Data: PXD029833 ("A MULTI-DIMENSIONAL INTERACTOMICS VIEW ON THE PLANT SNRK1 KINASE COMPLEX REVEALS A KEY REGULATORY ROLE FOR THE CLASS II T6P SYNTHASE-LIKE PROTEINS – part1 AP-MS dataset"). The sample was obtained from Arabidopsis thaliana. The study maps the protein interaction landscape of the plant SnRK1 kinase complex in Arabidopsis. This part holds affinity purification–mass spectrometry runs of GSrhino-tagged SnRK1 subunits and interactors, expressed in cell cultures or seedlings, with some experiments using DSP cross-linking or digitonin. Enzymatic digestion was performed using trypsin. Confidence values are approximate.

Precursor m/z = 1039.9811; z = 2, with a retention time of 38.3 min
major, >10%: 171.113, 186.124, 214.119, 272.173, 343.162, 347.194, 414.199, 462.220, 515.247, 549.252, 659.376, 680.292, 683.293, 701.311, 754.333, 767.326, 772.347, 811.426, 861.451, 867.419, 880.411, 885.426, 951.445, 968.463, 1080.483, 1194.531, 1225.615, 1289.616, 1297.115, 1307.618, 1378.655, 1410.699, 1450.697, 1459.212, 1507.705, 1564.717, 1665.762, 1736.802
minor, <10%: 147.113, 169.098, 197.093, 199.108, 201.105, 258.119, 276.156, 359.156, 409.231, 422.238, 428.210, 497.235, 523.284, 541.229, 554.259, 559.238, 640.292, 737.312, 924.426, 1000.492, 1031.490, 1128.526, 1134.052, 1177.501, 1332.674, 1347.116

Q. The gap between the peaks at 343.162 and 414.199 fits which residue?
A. That is a gap of 71.037, so it matches alanine (A) (residue mass 71.037).

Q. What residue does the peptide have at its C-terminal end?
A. K, that is, lysine.

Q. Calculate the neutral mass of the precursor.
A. 2077.948 Da, from (m/z − 1.00728) × 2.

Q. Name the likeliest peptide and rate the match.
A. NVEATGEALNEALSMSDAEK
Assignment confidence: secure
Also possible: none

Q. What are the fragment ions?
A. 147.113 is y1, 186.124 is a2, 197.093 is b2-NH3, 214.119 is b2, 276.156 is y2, 343.162 is b3, 347.194 is y3, 359.156 is int. EATG, 414.199 is b4, 462.220 is y4, 497.235 is b5-H2O, 515.247 is b5, 549.252 is y5, 554.259 is b6-H2O, 680.292 is y6, 701.311 is b7, 754.333 is b8-H2O, 767.326 is y7, 772.347 is b8, 867.419 is b9-H2O, 880.411 is y8, 885.426 is b9, 924.426 is y18-H2O++, 951.445 is y9, 1080.483 is y10, 1128.526 is b11, 1177.501 is y11-NH3, 1194.531 is y11, 1289.616 is y12-H2O, 1307.618 is y12, 1378.655 is y13, 1507.705 is y14, 1564.717 is y15, 1665.762 is y16, 1736.802 is y17

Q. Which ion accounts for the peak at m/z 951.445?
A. The ion at m/z 951.445 is y9, corresponding to the last 9 residues (ALSMSDAEK), charge 1+.

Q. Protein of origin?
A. Probable alpha,alpha-trehalose-phosphate synthase [UDP-forming] 7 (TPS7, Q9LMI0), residues 492 to 511.

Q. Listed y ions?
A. y1, y2, y3, y4, y5, y6, y7, y8, y9, y10, y11, y12, y13, y14, y15, y16 and y17.

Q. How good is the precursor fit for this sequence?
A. Theoretical m/z = 1039.9810, thus error = +0.1 ppm.